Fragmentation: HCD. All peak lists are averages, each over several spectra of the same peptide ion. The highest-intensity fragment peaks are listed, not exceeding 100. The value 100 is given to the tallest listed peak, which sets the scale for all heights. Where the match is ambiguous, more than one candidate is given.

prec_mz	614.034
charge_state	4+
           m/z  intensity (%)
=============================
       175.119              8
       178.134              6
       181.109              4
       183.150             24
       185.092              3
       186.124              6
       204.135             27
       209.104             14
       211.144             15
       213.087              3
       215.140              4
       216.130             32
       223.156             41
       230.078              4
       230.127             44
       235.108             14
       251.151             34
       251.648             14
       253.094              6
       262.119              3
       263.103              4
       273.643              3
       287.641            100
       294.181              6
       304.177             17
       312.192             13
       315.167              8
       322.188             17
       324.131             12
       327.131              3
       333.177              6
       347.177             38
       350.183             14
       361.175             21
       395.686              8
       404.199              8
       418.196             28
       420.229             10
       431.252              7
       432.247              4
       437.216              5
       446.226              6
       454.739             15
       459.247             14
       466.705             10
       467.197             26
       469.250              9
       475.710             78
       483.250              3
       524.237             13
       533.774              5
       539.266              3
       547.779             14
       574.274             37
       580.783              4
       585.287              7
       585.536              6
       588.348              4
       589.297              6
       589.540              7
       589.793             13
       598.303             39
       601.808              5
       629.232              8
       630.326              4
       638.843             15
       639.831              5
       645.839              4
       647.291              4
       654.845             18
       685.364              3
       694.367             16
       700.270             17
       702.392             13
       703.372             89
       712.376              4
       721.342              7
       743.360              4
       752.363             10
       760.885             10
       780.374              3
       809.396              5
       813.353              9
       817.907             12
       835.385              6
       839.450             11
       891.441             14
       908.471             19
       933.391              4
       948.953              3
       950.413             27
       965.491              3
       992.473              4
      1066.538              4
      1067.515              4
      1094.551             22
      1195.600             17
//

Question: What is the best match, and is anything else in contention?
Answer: HIAHDFNDPLTWS(+79.97)HNRVEGK
Reliability: 99%
Could also be: nothing close

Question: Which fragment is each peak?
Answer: 204.135 = y2 | 333.177 = y3 | 432.247 = y4 | 588.348 = y5 | 702.392 = y6 | 839.450 = y7 | 420.229 = y7^2 | 647.291 = y10^2 | 752.363 = y12^2 | 251.151 = b2 | 322.188 = b3 | 459.247 = b4 | 230.127 = b4^2 | 574.274 = b5 | 287.641 = b5^2 | 721.342 = b6 | 361.175 = b6^2 | 835.385 = b7 | 418.196 = b7^2 | 950.413 = b8 | 475.710 = b8^2 | 524.237 = b9^2 | 580.783 = b10^2 | 933.391 = b15^2 | 186.124 = y2-H2O | 315.167 = y3-H2O | 685.364 = y6-NH3 | 908.471 = y8-H3PO4 | 454.739 = y8-H3PO4^2 | 1094.551 = y9-H3PO4 | 547.779 = y9-H3PO4^2 | 1195.600 = y10-H3PO4 | 598.303 = y10-H3PO4^2 | 654.845 = y11-H3PO4^2 | 703.372 = y12-H3PO4^2 | 743.360 = y12-H2O^2 | 760.885 = y13-H3PO4^2 | 817.907 = y14-H3PO4^2 | 891.441 = y15-H3PO4^2 | 948.953 = y16-H3PO4^2 | 304.177 = b3-H2O | 466.705 = b8-H2O^2 | 467.197 = b8-NH3^2 | 223.156 = a2 | 431.252 = a4 | 589.540 = precursor-H3PO4^4 | 181.109 = internal AH-CO | 183.150 = internal PL-CO | 185.092 = internal DP-CO | 209.104 = internal AH | 211.144 = internal PL | 213.087 = internal DP | 215.140 = internal LT | 230.078 = internal ND | 235.108 = internal DF-CO | 253.094 = internal HD | 262.119 = internal FN | 263.103 = internal DF | 294.181 = internal PLT-H2O | 312.192 = internal PLT | 324.131 = internal AHD | 327.131 = internal NDP | 437.216 = internal IAHD | 589.793 = precursor-H3PO4^4 iso1

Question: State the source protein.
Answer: Chaperone protein HtpG (htpG, P0A6Z3), residues 252 to 271.